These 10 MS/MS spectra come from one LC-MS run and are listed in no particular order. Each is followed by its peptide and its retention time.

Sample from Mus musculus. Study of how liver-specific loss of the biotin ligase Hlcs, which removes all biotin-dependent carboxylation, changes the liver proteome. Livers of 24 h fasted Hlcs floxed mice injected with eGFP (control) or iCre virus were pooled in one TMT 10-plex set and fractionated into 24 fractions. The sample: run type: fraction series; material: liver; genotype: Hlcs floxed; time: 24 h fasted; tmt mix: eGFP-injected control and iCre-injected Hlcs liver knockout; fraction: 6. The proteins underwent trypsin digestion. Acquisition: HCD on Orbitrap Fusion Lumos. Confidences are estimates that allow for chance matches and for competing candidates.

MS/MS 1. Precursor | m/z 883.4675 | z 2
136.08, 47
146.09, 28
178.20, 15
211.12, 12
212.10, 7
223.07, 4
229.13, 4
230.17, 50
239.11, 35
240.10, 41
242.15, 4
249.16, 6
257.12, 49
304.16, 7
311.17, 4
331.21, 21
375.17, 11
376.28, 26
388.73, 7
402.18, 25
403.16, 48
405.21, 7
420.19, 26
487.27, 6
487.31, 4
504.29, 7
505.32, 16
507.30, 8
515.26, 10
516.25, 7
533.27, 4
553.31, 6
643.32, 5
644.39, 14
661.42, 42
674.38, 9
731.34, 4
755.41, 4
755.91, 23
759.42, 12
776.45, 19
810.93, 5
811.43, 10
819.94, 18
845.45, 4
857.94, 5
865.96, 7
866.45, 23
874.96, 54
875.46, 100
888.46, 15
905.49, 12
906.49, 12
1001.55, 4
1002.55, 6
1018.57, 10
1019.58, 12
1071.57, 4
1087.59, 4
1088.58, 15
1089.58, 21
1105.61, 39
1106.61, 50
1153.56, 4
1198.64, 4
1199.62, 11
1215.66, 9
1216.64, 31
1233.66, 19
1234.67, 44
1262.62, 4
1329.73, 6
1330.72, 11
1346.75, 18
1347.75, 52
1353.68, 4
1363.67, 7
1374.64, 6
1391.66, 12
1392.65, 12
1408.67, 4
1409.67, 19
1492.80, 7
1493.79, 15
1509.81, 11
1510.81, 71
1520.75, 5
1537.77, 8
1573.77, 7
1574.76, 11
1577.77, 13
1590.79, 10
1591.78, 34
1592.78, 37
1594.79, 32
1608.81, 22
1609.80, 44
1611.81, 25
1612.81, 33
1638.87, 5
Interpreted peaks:
  136.08 immonium Y
  229.13 a2
  230.17 tag ion
  239.11 b2-18
  240.10 b2-17
  257.12 b2
  376.28 y1
  402.18 b3-18
  403.16 b3-17
  405.21 int QYL
  420.19 b3
  487.31 y2-18
  505.32 y2
  515.26 b4-18
  516.25 b4-17
  533.27 b4
  553.31 y7^2
  643.32 b5-18
  644.39 y3-17
  661.42 y3
  731.34 b6-17
  755.41 y10^2
  759.42 y4-17
  776.45 y4
  888.46 y5-17
  905.49 y5
  906.49 y5 M+1
  1001.55 y6-17
  1018.57 y6
  1019.58 y6 M+1
  1087.59 y7-18
  1088.58 y7-17
  1105.61 y7
  1106.61 y7 M+1
  1215.66 y8-18
  1216.64 y8-17
  1233.66 y8
  1329.73 y9-17
  1346.75 y9
  1492.80 y10-17
  1509.81 y10
Sequence: QQYLQSIEDREK(+229.16) 99%
RT: 42.6 min

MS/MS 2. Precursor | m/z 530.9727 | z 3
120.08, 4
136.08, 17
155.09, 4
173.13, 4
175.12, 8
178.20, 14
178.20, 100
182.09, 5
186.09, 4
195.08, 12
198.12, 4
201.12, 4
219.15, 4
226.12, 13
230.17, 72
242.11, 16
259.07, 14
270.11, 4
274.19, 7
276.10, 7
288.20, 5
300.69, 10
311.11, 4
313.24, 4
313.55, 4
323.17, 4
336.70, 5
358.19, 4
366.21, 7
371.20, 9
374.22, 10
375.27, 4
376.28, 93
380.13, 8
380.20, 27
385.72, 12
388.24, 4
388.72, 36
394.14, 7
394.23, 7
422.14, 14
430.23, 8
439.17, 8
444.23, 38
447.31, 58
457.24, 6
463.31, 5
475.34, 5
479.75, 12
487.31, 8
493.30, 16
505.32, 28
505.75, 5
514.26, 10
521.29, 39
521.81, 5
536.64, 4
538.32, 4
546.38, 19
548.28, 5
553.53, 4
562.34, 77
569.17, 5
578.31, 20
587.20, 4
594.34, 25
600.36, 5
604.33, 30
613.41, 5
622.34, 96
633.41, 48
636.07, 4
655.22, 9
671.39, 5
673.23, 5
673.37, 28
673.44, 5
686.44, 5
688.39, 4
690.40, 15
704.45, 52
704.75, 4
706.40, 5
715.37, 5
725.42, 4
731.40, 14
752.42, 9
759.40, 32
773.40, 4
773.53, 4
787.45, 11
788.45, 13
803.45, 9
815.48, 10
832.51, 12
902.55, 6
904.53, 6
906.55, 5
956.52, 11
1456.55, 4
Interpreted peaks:
  120.08 immonium F
  230.17 tag ion
  371.20 b5-18^2
  374.22 b2
  376.28 y1
  380.20 b5^2
  444.23 b6^2
  447.31 y2
  479.75 b7^2
  493.30 a3
  514.26 b8-18^2
  521.29 b3
  546.38 y3
  594.34 a4
  604.33 b4-18
  622.34 b4
  633.41 y4
  686.44 y5-18
  704.45 y5
  731.40 a5
  759.40 b5
  815.48 y6-17
  832.51 y6
Sequence: (+229.16)-GSFTHQASVAK(+229.16) 99%
RT: 32.2 min

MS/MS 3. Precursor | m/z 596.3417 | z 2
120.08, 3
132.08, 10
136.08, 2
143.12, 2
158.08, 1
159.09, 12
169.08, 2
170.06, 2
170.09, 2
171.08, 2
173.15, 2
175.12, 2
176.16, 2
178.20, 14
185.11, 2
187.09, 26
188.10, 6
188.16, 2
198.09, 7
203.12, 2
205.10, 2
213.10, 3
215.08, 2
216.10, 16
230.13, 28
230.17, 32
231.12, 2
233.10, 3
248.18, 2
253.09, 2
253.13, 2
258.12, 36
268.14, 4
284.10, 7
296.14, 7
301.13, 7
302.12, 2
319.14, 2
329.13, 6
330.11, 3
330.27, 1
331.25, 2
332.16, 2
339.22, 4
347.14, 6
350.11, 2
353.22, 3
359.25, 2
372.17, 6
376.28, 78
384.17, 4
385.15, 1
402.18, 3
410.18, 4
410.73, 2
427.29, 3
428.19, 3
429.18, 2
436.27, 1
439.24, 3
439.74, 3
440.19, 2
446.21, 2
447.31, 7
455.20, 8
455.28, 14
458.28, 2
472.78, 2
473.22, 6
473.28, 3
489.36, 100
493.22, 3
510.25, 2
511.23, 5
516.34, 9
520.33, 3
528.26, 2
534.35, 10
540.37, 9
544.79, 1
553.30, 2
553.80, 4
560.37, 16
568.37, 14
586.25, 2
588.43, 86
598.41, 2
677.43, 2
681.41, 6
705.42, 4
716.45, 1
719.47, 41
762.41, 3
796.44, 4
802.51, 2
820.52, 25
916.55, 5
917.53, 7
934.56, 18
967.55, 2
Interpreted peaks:
  159.09 immonium W
  188.10 int NT-28
  198.09 int NT-18
  203.12 int MV-28
  205.10 int TM-28
  215.08 int TM-18
  216.10 int NT
  230.13 a2
  230.17 tag ion
  231.12 int MV
  233.10 int TM
  258.12 b2
  301.13 int WN
  329.13 int NTM-18
  332.16 int TMV
  347.14 int NTM
  359.25 y1-17
  372.17 b3
  376.28 y1
  384.17 int WNT-18
  402.18 int WNT
  446.21 int NTMV
  455.20 b4-18
  473.22 b4
  489.36 y2
  586.25 b5-18
  588.43 y3
  719.47 y4
  802.51 y5-18
  820.52 y5
  916.55 y6-18
  917.53 y6-17
  934.56 y6
Sequence: AWNTMVLK(+229.16) 99%
RT: 56.5 min

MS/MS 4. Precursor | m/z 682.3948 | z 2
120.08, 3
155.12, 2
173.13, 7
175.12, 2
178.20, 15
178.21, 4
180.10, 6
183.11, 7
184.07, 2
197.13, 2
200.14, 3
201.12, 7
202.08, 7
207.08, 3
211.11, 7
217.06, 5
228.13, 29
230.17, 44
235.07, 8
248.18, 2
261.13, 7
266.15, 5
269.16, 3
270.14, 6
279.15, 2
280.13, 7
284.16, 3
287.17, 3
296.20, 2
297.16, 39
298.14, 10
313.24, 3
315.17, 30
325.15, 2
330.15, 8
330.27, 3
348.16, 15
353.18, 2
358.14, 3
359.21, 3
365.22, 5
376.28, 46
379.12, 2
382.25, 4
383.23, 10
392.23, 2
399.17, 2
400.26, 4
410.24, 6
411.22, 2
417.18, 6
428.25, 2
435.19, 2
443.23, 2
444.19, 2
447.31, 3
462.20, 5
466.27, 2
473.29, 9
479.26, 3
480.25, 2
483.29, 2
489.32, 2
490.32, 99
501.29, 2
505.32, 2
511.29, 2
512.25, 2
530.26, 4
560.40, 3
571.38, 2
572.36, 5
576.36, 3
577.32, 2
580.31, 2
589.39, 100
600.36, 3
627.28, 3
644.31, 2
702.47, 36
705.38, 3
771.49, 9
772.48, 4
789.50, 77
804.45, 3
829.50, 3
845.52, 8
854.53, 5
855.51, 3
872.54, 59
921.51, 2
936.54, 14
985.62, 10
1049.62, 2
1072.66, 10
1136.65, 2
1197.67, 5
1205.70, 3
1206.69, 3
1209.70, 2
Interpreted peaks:
  173.13 int SL-28
  183.11 int SL-18
  184.07 int NS-18
  200.14 a2
  201.12 int SL
  202.08 int NS
  207.08 int M(+15.99)S-28
  211.11 b2-17
  217.06 int M(+15.99)S-18
  228.13 b2
  230.17 tag ion
  235.07 int M(+15.99)S
  261.13 int LM(+15.99)
  287.17 a3
  297.16 b3-18
  298.14 b3-17
  315.17 b3
  330.15 int SLM(+15.99)-18
  348.16 int SLM(+15.99)
  376.28 y1
  400.26 a4
  410.24 b4-18
  411.22 b4-17
  428.25 b4
  435.19 int SLM(+15.99)S
  462.20 int NSLM(+15.99)
  473.29 y2-17
  490.32 y2
  511.29 b5-64
  571.38 y3-18
  572.36 y3-17
  589.39 y3
  644.31 b6-18
  702.47 y4
  771.49 y5-18
  772.48 y5-17
  789.50 y5
  872.54 y6-64
  936.54 y6
  985.62 y7-64
  1049.62 y7
  1072.66 y8-64
  1136.65 y8
Sequence: LNSLM(+15.99)SLVNK(+229.16) 99%
RT: 54.2 min

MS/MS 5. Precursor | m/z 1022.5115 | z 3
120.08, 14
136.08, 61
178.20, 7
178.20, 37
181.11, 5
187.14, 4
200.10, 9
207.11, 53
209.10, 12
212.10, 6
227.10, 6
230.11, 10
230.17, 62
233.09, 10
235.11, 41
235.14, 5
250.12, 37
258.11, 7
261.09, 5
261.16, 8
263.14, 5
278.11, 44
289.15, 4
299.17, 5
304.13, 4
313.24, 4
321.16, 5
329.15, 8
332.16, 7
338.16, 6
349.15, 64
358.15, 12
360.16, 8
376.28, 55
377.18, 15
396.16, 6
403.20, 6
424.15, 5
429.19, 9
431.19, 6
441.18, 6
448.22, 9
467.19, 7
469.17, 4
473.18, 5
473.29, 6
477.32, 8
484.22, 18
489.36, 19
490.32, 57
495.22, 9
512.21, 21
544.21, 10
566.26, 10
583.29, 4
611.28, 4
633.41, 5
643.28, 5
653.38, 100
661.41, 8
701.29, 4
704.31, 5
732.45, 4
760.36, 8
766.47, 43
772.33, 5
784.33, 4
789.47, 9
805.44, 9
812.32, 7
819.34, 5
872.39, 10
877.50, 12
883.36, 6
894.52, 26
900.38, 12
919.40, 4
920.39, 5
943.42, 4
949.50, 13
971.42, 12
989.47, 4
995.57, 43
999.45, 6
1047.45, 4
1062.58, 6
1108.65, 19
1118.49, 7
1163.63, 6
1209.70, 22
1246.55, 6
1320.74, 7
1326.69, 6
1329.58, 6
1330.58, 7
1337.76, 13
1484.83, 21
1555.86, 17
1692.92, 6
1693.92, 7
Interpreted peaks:
  120.08 immonium F
  136.08 immonium Y
  181.11 int HA-28
  200.10 int AQ
  207.11 a2
  209.10 int HA
  212.10 int QT-18
  230.11 int QT
  230.17 tag ion
  235.11 b2
  235.14 int YV-28
  250.12 int YN-28
  258.11 int QE
  263.14 int YV
  278.11 int YN
  299.17 int VAQ
  321.16 a3
  329.15 int AQE
  349.15 b3
  358.15 int GYH
  376.28 y1
  377.18 int NYV
  429.19 int GYHA
  441.18 int YNY
  448.22 int NYVA
  473.18 int DGYH
  473.29 y2-17
  484.22 a4
  490.32 y2
  512.21 b4
  583.29 a5
  611.28 b5
  653.38 y3
  766.47 y4
  877.50 y5-17
  894.52 y5
  995.57 y6
  1108.65 y7
  1209.70 y8
  1320.74 y9-17
  1337.76 y9
  1484.83 y10
  1555.86 y11
  1692.92 y12
  1693.92 y12 M+1
Sequence: AYNYVAQEVDGYHAFQTLTQIYNK(+229.16) 99%
RT: 70.0 min

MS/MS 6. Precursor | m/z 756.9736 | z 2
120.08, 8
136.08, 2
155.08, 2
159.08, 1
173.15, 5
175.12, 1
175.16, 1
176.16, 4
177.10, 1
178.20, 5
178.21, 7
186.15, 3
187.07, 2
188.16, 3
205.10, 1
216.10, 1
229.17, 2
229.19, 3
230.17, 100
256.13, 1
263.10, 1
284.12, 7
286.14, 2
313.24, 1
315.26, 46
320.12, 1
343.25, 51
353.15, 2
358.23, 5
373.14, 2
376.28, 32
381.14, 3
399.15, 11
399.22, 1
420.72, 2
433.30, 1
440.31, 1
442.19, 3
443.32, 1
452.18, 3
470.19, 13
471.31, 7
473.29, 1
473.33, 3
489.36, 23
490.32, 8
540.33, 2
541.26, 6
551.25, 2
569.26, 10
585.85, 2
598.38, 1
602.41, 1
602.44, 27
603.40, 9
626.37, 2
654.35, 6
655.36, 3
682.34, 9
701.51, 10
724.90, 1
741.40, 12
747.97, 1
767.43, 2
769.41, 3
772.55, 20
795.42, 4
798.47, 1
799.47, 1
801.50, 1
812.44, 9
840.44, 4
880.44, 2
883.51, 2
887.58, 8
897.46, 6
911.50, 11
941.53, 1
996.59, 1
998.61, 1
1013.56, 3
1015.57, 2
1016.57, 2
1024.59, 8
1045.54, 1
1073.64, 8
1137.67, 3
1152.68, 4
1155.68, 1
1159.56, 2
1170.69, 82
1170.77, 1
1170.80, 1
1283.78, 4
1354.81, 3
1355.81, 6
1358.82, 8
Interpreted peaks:
  155.08 int PG
  159.08 int GE-28
  187.07 int GE
  230.17 tag ion
  284.12 int PGE
  286.14 int DAV
  315.26 a1
  343.25 b1
  373.14 int GEDA
  376.28 y1
  399.15 int PGED
  399.22 int DAVL
  440.31 b2
  470.19 int PGEDA
  489.36 y2
  569.26 int PGEDAV
  585.85 y9^2
  598.38 a4
  602.44 y3
  626.37 b4
  701.51 y4
  741.40 b5
  747.97 precursor-18^2
  772.55 y5
  812.44 b6
  883.51 a7
  887.58 y6
  911.50 b7
  996.59 a8
  998.61 y7-18
  1024.59 b8
  1073.64 y8
  1137.67 b9
  1152.68 y9-18
  1170.69 y9
Sequence: (+229.16)-IPGEDAVLLK(+229.16) 99%
RT: 62.1 min

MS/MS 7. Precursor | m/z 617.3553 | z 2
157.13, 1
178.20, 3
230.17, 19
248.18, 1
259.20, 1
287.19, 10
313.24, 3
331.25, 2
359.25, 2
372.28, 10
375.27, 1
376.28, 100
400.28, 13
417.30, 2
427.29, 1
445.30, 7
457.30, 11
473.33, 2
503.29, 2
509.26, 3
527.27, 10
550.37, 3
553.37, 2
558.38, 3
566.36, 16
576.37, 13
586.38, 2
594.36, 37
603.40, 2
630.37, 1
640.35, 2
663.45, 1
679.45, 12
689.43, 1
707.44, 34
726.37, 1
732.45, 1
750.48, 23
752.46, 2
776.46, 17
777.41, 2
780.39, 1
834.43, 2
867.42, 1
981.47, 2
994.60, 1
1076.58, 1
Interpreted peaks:
  230.17 tag ion
  259.20 a1
  287.19 b1
  359.25 y1-17
  372.28 a2
  376.28 y1
  400.28 b2
  457.30 b3
  509.26 y2-18
  527.27 y2
  566.36 a4
  594.36 b4
  640.35 y3
  679.45 a5
  689.43 b5-18
  707.44 b5
  777.41 y4
  834.43 y5
Sequence: (+229.16)-GIGHLC(+47.98)K(+229.16) 90%
RT: 39.4 min

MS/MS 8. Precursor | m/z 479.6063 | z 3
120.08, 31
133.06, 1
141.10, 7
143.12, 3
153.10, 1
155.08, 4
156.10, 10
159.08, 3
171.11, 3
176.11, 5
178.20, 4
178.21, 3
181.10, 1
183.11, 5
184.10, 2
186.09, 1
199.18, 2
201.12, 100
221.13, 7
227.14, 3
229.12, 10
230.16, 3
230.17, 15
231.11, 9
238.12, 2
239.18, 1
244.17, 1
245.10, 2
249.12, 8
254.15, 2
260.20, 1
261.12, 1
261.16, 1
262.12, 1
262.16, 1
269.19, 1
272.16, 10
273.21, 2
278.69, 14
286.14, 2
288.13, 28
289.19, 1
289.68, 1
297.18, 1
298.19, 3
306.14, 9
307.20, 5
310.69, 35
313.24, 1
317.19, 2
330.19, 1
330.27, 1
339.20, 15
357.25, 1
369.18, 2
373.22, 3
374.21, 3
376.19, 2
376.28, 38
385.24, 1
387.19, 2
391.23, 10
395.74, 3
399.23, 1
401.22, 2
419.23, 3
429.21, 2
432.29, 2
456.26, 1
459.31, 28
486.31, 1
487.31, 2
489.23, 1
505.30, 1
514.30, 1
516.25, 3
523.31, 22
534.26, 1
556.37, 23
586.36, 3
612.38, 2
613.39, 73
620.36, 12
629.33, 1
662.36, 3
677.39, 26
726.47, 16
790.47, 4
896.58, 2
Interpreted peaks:
  120.08 immonium F
  143.12 int GL-28
  155.08 int GP
  159.08 int TG
  171.11 int GL
  201.12 a2
  221.13 int FT-28
  229.12 b2
  230.16 y2-64^2
  230.17 tag ion
  231.11 int FT-18
  245.10 int PM(+15.99)
  249.12 int FT
  254.15 int TGL-18
  261.16 int IF
  262.16 y2^2
  272.16 int TGL
  278.69 y3-64^2
  288.13 int FTG-18
  306.14 int FTG
  307.20 y4-64^2
  310.69 y3^2
  339.20 y4^2
  376.19 b3
  376.28 y1
  385.24 int TGLI
  395.74 y5^2
  419.23 int IFTG
  459.31 y2-64
  505.30 y2-18
  516.25 b5-18
  523.31 y2
  534.26 b5
  556.37 y3-64
  613.39 y4-64
  620.36 y3
  629.33 b6-18
  677.39 y4
  726.47 y5-64
  790.47 y5
  896.58 y7-64
Sequence: DIFTGLIGPM(+15.99)K(+229.16) 99%
RT: 66.2 min

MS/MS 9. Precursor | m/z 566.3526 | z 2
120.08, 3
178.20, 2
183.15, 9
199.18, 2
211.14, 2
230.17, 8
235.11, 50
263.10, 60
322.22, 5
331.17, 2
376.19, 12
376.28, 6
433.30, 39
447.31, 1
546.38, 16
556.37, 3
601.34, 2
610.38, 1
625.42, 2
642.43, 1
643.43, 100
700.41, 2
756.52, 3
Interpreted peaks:
  120.08 immonium F
  183.15 int IP-28
  211.14 int IP
  230.17 tag ion
  235.11 a2
  263.10 b2
  322.22 y4^2
  376.19 b3
  376.28 y1
  433.30 y2
  546.38 y3
  625.42 y4-18
  643.43 y4
  756.52 y5
Sequence: DFLIPIGK(+229.16) 99%
RT: 65.7 min

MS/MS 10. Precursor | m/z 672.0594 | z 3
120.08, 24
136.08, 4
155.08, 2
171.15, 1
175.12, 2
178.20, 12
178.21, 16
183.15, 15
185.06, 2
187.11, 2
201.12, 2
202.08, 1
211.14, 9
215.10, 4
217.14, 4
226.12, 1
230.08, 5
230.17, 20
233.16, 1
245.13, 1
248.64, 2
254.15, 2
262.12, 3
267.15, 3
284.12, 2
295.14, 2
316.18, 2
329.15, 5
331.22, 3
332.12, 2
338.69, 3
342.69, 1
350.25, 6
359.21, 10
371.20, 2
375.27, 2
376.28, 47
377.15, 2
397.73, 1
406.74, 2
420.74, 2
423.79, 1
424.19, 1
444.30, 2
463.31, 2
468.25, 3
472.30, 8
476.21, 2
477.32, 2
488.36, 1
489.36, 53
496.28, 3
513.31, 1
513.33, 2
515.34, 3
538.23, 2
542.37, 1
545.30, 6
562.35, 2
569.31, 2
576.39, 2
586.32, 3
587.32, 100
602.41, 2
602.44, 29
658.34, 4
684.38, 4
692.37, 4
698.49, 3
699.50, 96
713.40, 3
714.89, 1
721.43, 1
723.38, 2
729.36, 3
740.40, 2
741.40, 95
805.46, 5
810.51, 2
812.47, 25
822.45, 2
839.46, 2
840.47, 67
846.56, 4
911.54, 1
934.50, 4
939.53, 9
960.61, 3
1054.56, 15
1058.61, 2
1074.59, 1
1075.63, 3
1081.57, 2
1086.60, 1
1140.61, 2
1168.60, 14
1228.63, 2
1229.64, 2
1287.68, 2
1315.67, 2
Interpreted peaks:
  120.08 immonium F
  155.08 int PG
  183.15 int PL-28
  187.11 int VD-28
  202.08 int DN-28
  211.14 int PL
  215.10 int VD
  230.08 int DN
  230.17 tag ion
  254.15 int PGV
  262.12 int NF
  329.15 int VDN
  331.22 a1
  350.25 y4^2
  359.21 b1
  376.28 y1
  377.15 int DNF
  423.79 y5^2
  444.30 a2
  468.25 int PGVVD
  472.30 b2
  476.21 int VDNF
  489.36 y2
  569.31 b3-18
  587.32 b3
  602.44 y3
  684.38 b4
  699.50 y4
  713.40 a5
  723.38 b5-18
  741.40 b5
  812.47 a6
  822.45 b6-18
  840.47 b6
  846.56 y5
  911.54 a7
  939.53 b7
  960.61 y6
  1054.56 b8
  1058.61 y7-17
  1075.63 y7
  1140.61 a9
  1168.60 b9
  1287.68 a10
  1315.67 b10
Sequence: (+229.16)-ELDPGVVDNFPLLK(+229.16) 99%
RT: 71.4 min